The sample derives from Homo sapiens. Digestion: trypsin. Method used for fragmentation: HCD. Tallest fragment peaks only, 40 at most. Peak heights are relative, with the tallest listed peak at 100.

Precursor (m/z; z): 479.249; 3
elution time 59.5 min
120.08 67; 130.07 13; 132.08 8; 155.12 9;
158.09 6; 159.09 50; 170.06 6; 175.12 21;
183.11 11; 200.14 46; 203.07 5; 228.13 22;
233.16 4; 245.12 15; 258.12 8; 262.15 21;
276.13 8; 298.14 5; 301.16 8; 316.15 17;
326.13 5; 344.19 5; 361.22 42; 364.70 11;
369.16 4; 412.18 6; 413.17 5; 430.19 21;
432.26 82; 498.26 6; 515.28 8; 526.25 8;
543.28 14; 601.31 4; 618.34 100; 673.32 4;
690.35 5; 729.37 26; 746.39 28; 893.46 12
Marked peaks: 175.12 (y1+); 262.15 (y2+); 361.22 (y3+); 432.26 (y4+); 618.34 (y5+); 746.39 (y6+); 893.46 (y7+); 228.13 (b2+); 430.19 (b4+); 543.28 (b5+); 690.35 (b6+); 158.09 (y1-NH3+); 245.12 (y2-NH3+); 344.19 (y3-NH3+); 601.31 (y5-NH3+); 301.16 (y5-NH3++); 729.37 (y6-NH3+); 364.70 (y6-H2O++); 412.18 (b4-H2O+); 413.17 (b4-NH3+); 526.25 (b5-NH3+); 673.32 (b6-NH3+); 200.14 (a2+); 515.28 (a5+); 203.07 (int SD); 258.12 (int WA); 276.13 (int FQ); 316.15 (int LSD); 120.08 (immonium F); 159.09 (immonium W)
Putative peptide: NLSDLFQWAVSR, firm, 99%
Chemical formula: C65H98N18O19
Calculated monoisotopic mass: 1434.7256 Da
Bonds covered: 9 of 11
Source protein: Carbohydrate sulfotransferase 6 (CHST6, Q9GZX3)
Protein positions: 116-127
Protein's organism: Homo sapiens
Measured neutral mass: 1434.725 Da